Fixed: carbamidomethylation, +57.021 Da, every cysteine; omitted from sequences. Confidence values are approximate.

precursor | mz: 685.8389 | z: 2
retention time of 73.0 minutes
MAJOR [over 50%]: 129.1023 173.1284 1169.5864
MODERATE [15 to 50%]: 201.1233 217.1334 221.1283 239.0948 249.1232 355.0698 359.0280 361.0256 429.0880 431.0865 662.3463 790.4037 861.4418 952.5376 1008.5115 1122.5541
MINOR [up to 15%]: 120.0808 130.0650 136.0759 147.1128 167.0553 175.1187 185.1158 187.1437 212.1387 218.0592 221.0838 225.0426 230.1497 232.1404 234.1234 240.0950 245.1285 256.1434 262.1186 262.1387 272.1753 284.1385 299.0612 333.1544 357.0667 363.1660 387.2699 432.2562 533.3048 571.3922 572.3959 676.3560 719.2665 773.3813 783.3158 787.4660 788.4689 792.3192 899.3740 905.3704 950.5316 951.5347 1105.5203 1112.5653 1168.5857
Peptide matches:
#1 TFNFAQETSIGR	very high
Modifications: none
Calculated monoisotopic mass: 1369.6626 Da
Precursor mass error: +0.5 ppm
Intensity explained: 27%
From protein: Ubiquitin domain (A0A0F7SKS9)
Species: Phaffia rhodozyma
Precursor neutral mass: 1369.663 Da
Order not shown by the fragments: T1-F2, S9-I10
Matched peaks:
mz,ion
120.0808,Imm-F
175.1187,y1
221.1283,a2
232.1404,y2
249.1232,b2
333.1544,internal-NFA
363.1660,b3
432.2562,y4
533.3048,y5
662.3463,y6
773.3813,y7-NH3
790.4037,y7
861.4418,y8
1008.5115,y9
1105.5203,y10-NH3
1122.5541,y10
Probably co-isolated: TVGCYTDAIVLR [z=2] - b2 201.1233, y3 387.2699, y5 571.3922, y7 787.4660, y8 950.5316

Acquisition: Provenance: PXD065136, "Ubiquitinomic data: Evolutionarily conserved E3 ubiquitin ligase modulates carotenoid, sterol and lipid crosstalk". The specimen is from Phaffia rhodozyma. Protein digestion was performed with trypsin. The peptide ions were fragmented by HCD; the mass spectrometer was Q Exactive HF-X.